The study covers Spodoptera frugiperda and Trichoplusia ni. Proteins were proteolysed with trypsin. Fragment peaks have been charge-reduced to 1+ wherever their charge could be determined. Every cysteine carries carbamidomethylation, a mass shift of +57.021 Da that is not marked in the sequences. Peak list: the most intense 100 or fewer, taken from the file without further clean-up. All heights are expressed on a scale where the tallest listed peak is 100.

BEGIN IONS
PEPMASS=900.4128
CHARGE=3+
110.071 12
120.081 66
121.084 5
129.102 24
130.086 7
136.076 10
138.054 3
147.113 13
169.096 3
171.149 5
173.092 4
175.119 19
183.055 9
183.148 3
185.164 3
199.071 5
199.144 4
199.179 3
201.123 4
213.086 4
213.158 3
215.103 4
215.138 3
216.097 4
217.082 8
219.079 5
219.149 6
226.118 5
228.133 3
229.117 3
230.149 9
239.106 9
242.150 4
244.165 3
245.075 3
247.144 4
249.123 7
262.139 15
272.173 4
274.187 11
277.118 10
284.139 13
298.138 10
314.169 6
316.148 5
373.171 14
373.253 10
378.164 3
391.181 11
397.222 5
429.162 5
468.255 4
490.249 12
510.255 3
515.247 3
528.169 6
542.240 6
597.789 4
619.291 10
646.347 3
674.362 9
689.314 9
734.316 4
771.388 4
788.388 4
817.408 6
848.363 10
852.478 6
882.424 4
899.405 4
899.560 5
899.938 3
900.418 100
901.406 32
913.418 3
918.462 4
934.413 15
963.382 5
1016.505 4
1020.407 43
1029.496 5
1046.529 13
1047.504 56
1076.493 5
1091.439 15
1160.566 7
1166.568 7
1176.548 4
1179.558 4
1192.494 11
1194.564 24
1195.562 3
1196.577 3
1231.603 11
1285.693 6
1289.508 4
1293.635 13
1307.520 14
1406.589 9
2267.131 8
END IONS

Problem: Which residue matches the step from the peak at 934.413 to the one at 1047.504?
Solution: The spacing of 113.091 matches leucine or isoleucine (L/I), whose residue mass is 113.084.

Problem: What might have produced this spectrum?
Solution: FETKPDSELFVVDTAGDNDEVEDK (0.99)

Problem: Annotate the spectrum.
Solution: 120.081 imm. F, 1047.504 b(9), 1020.407 y(9), 1194.564 b(10), 129.102 y(1)-H2O, 1091.439 y(10), 262.139 y(2), 934.413 b(8), 373.171 y(3)-H2O, 1307.520 y(12), 147.113 y(1), 1293.635 b(11), 490.249 y(4), 391.181 y(3), 1192.494 y(11), 848.363 y(7), 619.291 y(5), 277.118 b(2), 298.138 int. VDT-H2O, 689.314 int. PDSELF, 1406.589 y(13), 230.149 int. TK, 217.082 int. SE, 1166.568 a(10), 249.123 a(2), 130.086 y(1)-NH3, 219.149 int. FV-CO, 314.169 int. VVD, 963.382 y(8), 316.148 int. VDT, 199.071 int. SE-H2O, 171.149 int. VV-CO, 429.162 int. PDSE, 121.084 imm. F iso1, 199.144 int. VV, 597.789 b(10) 2+, 734.316 y(6), 201.123 int. EV-CO, 247.144 int. FV, 1176.548 b(10)-H2O, 173.092 int. TA, 215.103 int. VD, 1289.508 y(12)-H2O, 213.086 int. PD, 378.164 b(3), 1195.562 b(10) iso1, 245.075 int. DE, 229.117 int. EV, 515.247 b(9)-H2O 2+

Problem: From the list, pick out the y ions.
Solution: y1, y2, y3, y4, y5, y6, y7, y8, y9, y10, y11, y12 and y13.

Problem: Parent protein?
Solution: Ribosome biogenesis protein NOP53 (LOC118278175, A0A9R0DHB7, Spodoptera frugiperda), residues 43 to 66 (not unique: other genes encoding it, 1).